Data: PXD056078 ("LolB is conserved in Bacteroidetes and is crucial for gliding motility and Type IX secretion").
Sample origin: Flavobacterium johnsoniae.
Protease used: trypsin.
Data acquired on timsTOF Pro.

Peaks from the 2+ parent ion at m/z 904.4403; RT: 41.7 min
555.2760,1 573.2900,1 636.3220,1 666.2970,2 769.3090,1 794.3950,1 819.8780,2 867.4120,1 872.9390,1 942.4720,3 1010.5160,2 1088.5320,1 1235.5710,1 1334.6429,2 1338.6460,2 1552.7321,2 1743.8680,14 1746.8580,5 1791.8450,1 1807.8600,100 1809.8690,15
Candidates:
  GLSSEVM[Oxidation]FFKDFQEK - highly likely, 90%
Calculated mass: 1806.8498 Da
Share of listed intensity explained: 7%
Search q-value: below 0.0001
Neutral mass: 1806.866 Da
Order not fixed by the main ion series: G1-E5, D11-K15
Identified fragments: y10 = 1334.64, y5 = 666.30, y14-NH3(2+) = 867.41, b6 = 573.29, b6-H2O = 555.28, y9 = 1235.57, y8 = 1088.53, y6 = 794.40